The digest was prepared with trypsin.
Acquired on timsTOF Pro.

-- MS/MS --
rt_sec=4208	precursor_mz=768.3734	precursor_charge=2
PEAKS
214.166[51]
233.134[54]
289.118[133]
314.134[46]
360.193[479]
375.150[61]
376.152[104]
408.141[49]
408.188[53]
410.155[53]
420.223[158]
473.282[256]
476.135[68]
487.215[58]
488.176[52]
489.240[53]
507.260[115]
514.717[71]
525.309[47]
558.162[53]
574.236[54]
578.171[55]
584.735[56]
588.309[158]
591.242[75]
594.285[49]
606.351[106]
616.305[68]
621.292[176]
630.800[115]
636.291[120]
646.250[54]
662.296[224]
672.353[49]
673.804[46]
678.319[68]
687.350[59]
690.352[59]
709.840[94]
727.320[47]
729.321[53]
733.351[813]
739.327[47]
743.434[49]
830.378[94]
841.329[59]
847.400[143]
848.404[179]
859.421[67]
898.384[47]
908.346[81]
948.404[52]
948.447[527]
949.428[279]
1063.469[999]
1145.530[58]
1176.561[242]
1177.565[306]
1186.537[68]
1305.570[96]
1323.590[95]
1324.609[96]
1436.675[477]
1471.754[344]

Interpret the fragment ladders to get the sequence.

The neutral mass is 1534.732 Da for the 2+ precursor at m/z 768.3734.

The y ladder begins at 19.018 (water plus a proton) and is read from the C-terminus:
y 420.223: +401.205 = an unresolved gap
y 507.260: +87.037 = S
y 636.291: +129.031 = E
y 733.351: +97.060 = P
y 847.400: +114.049 = N
y 948.447: +101.047 = T
y 1063.469: +115.022 = D
y 1176.561: +113.092 = L/I
y 1323.590: +147.029 = M(+15.99)
y 1436.675: +113.085 = L/I
Spacing between the final y ion and MH+: 99.06 = V

b ions: N-terminus first, starting mass one proton (1.007):
b 360.193: +359.186 = an unresolved gap
b 473.282: +113.089 = L/I
b 588.309: +115.027 = D

The steps fix VLM(ox)LDTNPES[401.205], where a mass stands for residues that they leave open. Read L as L or I.

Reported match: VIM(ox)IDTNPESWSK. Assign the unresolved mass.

WSK weighs 401.206, for the gap of 401.205.
Total: 1534.734 Da calculated, 1534.732 Da from the precursor.

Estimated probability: 99%
Ion assignments:
420.223	y3
507.260	y4
636.291	y5
733.351	y6
847.400	y7
948.447	y8
1063.469	y9
1176.561	y10
1323.590	y11
662.296	y11++
1436.675	y12
360.193	b3
473.282	b4
588.309	b5
489.240	y4-H2O
830.378	y7-NH3
1305.570	y11-H2O
709.840	y12-H2O++
314.134	int. PES
376.152	int. M(ox)ID
1177.565	y10 M+1